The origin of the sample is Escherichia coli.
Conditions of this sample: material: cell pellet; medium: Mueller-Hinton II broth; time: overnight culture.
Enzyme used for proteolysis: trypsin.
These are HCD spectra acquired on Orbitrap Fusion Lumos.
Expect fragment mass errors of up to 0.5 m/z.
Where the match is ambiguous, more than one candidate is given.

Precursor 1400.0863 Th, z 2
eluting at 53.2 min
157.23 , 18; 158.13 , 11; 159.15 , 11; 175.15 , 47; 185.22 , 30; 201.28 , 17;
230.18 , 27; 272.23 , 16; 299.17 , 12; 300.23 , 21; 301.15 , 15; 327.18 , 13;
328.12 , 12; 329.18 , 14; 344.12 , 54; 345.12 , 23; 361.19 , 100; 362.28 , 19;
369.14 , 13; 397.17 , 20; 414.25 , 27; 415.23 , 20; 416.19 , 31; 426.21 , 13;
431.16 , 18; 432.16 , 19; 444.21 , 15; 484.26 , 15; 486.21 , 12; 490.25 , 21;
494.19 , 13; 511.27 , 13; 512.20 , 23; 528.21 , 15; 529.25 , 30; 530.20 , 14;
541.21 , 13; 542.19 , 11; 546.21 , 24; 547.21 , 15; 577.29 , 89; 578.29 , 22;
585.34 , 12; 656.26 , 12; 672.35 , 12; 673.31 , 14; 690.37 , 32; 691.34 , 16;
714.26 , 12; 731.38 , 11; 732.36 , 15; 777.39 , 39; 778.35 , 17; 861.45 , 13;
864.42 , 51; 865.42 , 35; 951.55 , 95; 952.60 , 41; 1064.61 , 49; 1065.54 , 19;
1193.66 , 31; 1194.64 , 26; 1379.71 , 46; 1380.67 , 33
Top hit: LADNDSDGSPMDSDGEELSSSISEWR, 99%
Modifications: none
Molecular formula: C112H171N31O51S
Calculated monoisotopic mass: 2798.1461 Da
Matched intensity: 67%
Protein match: Protein HemX (hemX, P09127)
Observed mass: 2798.158 Da
Residues the ladder does not order: L1-A2, S6-D7, G8-D14, G15-E17
Labelled peaks: 361.19 (y2), 951.55 (y8), 577.29 (y4), 864.42 (y7), 1064.61 (y9), 175.15 (y1), 1379.71 (y12), 952.60 (y8 isotope), 777.39 (y6), 865.42 (y7 isotope), 1380.67 (y12 isotope), 690.37 (y5), 1193.66 (y10 or y22++), 529.25 (b5), 185.22 (b2), 414.25 (b4), 512.20 (b5-NH3), 578.29 (y4 isotope), 490.25 (y3), 300.23 (b3), 397.17 (b4-NH3), 1065.54 (y9 isotope), 362.28 (y2 isotope), 157.23 (a2 or y1-H2O), 778.35 (y6 isotope), 691.34 (y5 isotope), 272.23 (a3), 673.31 (y5-NH3), 530.20 (b5 isotope), 511.27 (b5-H2O), 714.26 (b7-NH3), 672.35 (y5-H2O), 731.38 (b7), 159.15 (immonium W)